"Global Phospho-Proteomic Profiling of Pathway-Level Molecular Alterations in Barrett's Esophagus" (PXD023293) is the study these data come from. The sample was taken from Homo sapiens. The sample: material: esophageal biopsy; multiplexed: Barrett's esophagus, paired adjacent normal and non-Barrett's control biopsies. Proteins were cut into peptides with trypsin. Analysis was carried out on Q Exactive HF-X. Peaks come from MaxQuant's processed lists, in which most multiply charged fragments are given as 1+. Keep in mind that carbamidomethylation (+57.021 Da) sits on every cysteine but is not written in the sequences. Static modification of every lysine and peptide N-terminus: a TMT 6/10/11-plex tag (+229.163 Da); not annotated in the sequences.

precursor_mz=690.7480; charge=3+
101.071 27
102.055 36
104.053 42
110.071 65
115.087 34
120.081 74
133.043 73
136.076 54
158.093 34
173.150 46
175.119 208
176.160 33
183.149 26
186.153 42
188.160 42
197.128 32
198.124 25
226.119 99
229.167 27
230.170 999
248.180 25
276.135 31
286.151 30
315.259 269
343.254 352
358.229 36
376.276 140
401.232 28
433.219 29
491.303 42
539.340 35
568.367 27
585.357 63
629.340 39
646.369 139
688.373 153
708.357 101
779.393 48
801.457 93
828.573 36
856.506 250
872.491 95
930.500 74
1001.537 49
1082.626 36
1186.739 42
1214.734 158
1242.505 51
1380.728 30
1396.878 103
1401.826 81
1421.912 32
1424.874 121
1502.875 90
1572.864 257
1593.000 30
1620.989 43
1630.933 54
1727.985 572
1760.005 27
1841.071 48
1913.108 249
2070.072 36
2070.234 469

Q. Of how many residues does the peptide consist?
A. Its length is 14 residues.

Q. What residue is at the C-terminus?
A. It is arginine (R).

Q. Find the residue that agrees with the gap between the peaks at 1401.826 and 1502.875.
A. The difference is 101.049, which corresponds to threonine (T), residue mass 101.048.

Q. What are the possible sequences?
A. LPQTGMKPLPVFQR
Conf.: almost certain, 99%
Alternative assignments: nothing close

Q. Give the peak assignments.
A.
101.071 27 imm. Q
102.055 36 none
104.053 42 imm. M
110.071 65 none
115.087 34 none
120.081 74 imm. F
133.043 73 none
136.076 54 none
158.093 34 y1-NH3
173.150 46 none
175.119 208 y1
176.160 33 none
183.149 26 none
186.153 42 none
188.160 42 none
197.128 32 none
198.124 25 none
226.119 99 none
229.167 27 none
230.170 999 whole tag
248.180 25 none
276.135 31 none
286.151 30 y2-NH3
315.259 269 a1
343.254 352 b1
358.229 36 none
376.276 140 none
401.232 28 none
433.219 29 y3-NH3
491.303 42 none
539.340 35 none
568.367 27 b3
585.357 63 none
629.340 39 y5-NH3
646.369 139 y5
688.373 153 none
708.357 101 none
779.393 48 none
801.457 93 none
828.573 36 none
856.506 250 y7
872.491 95 PQTGMK internal
930.500 74 none
1001.537 49 none
1082.626 36 none
1186.739 42 a7
1214.734 158 b7
1242.505 51 none
1380.728 30 none
1396.878 103 a9
1401.826 81 y10
1421.912 32 none
1424.874 121 b9
1502.875 90 y11
1572.864 257 none
1593.000 30 a11
1620.989 43 b11
1630.933 54 y12
1727.985 572 y13
1760.005 27 none
1841.071 48 none
1913.108 249 none
2070.072 36 none
2070.234 469 p

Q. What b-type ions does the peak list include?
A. b1, b3, b7, b9 and b11.